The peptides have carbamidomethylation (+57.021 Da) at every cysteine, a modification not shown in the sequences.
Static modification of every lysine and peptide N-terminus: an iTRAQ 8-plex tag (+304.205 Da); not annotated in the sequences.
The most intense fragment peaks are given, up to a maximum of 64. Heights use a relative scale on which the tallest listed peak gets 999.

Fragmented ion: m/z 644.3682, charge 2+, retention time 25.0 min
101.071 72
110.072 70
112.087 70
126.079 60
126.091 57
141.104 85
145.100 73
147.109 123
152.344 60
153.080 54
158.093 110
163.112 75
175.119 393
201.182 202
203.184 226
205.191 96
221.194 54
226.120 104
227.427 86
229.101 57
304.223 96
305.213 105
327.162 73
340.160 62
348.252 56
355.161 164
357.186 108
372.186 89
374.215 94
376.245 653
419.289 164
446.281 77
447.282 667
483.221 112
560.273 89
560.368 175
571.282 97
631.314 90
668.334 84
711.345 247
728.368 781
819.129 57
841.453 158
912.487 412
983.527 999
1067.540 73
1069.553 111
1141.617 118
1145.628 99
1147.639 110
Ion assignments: 175.12 is y1 +R; 374.22 is y3 +QA; 560.27 is y5 +GE; 631.31 is y6 +A; 728.37 is y7 +P; 841.45 is y8 +I; 912.49 is y9 +A; 376.25 is b1 +A; 447.28 is b2 +A; 560.37 is b3 +I; 158.09 is y1-17; 357.19 is y3-17; 711.35 is y7-17; 348.25 is a1; 419.29 is a2; 226.12 is PAG internal; 355.16 is PAGE internal; 483.22 is PAGEQ internal; 101.07 is Imm-Q; 112.09 is Imm-R-17; 305.21 is tag ion
Sequence: AAIPAGEQAR 99%
Modified residues: only the fixed ones | Calculated mass: 1286.7250 Da | Bonds covered: 7 of 9 | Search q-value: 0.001 | Protein's organism: Capra hircus | Precursor neutral mass: 1286.722 Da | Order taken from the database: G6-E7, Q8-A9

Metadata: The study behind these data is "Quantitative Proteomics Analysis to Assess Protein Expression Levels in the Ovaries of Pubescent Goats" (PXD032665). The sample material stems from Capra hircus. Sample details: strain: Anhui white goat; material: ovary; itraq mix: prepubertal and pubertal ovaries. enzyme=trypsin. MS used: Q Exactive HF.